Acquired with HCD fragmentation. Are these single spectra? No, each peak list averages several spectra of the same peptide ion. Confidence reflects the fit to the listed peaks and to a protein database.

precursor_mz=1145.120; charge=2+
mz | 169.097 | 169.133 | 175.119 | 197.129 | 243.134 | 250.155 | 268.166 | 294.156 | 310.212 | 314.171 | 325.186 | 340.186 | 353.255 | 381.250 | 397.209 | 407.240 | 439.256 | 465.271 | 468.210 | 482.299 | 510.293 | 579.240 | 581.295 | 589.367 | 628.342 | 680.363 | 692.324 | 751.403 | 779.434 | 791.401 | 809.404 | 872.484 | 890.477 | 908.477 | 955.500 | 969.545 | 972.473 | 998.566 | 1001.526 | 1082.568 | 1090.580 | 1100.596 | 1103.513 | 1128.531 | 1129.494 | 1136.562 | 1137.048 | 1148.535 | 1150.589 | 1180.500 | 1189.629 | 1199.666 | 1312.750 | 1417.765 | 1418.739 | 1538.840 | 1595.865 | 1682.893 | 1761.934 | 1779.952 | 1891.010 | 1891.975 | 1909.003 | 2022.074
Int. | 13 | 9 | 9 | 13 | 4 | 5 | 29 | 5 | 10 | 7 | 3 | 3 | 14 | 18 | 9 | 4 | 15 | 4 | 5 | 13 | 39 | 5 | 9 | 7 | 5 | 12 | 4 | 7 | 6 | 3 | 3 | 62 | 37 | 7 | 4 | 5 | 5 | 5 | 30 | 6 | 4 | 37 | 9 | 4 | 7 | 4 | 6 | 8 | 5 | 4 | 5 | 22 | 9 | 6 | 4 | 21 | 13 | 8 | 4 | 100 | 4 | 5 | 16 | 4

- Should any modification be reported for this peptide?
  No, nothing to report.

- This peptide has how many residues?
  Peptide length = 22 residues.

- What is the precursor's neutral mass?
  Taking the proton mass 1.00728 off the m/z and then multiplying by 2 gives 2288.225 Da.

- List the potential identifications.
  APVIEPSGPELVVEPGETVTLR
Probability correct: 0.99
Other possibilities: none found

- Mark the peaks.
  {"169.097": "b2", "169.133": "int PV-CO", "175.119": "y1", "197.129": "int PV", "243.134": "int IE", "250.155": "b3-H2O", "268.166": "b3", "310.212": "int PVI", "340.186": "int IEP", "353.255": "a4", "381.250": "b4", "397.209": "int GPEL", "439.256": "int PVIE", "468.210": "int PSGPE", "482.299": "a5", "510.293": "b5", "581.295": "int PSGPEL", "589.367": "y5", "751.403": "b8", "872.484": "y8", "890.477": "y17 2+", "1001.526": "y9", "1090.580": "b11", "1100.596": "y10", "1199.666": "y11", "1312.750": "y12", "1417.765": "b14", "1538.840": "y14", "1595.865": "y15", "1682.893": "y16", "1761.934": "y17-H2O", "1779.952": "y17", "1891.975": "y18-NH3", "1909.003": "y18", "2022.074": "y19"}

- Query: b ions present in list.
  b2, b3, b4, b5, b8, b11 and b14.

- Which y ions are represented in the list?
  y1, y5, y8, y9, y10, y11, y12, y14, y15, y16, y17, y18 and y19.

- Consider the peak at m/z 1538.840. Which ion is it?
  Peak m/z 1538.840 -> y14: the last 14 residues (PELVVEPGETVTLR), charge 1+.